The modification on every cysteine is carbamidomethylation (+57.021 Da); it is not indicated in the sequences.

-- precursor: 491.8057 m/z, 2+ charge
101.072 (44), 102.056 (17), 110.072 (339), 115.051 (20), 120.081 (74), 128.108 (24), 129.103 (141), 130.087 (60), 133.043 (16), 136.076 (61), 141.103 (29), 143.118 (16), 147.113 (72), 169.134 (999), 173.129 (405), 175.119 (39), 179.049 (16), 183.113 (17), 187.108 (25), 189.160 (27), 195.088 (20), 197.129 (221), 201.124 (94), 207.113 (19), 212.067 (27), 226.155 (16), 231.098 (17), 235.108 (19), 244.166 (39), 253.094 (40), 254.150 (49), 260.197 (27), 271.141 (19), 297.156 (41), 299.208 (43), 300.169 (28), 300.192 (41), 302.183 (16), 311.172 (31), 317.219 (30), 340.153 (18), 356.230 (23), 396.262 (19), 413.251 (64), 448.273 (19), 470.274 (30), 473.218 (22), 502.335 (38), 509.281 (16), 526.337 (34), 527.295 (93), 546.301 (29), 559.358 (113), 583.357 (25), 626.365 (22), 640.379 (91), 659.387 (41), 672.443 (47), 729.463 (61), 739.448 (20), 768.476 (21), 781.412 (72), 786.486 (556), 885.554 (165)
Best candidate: PVGGLGK[+114.0429]LK
ID confidence: 99%
PTMs: a diglycine remnant of ubiquitin on K7
Calculated monoisotopic mass: 981.5971 Da
Mass error: -0.3 ppm
Explained intensity: 57%
Protein: Ubiquitin-protein ligase E3A (UBE3A, Q05086)
Observed mass: 981.597 Da
Peak assignments: [(115.05, "int GG"), (129.10, "y1-H2O"), (130.09, "y1-NH3"), (147.11, "y1"), (169.13, "a2"), (197.13, "b2"), (226.16, "a3"), (254.15, "b3"), (260.20, "y2"), (300.17, "int GK[+114.0429]"), (311.17, "b4"), (356.23, "int K[+114.0429]L"), (413.25, "int LGK[+114.0429]"), (470.27, "int GLGK[+114.0429]"), (502.34, "y3"), (526.34, "int LGK[+114.0429]L"), (559.36, "y4"), (672.44, "y5"), (729.46, "y6"), (786.49, "y7"), (885.55, "y8")]

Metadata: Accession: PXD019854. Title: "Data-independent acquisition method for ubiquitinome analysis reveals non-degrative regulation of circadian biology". Sample: Homo sapiens. Experimental condition: strain: U2OS; material: cells; treatment: MG132 (proteasome inhibitor); dose: 10 µM; time: 4 h; medium: DMEM with 10% fetal bovine serum; extract: diGly (K-ε-GG) antibody enrichment; fraction: pool P2. Proteins were proteolysed with trypsin. The instrument was Q Exactive, and the fragmentation method was HCD.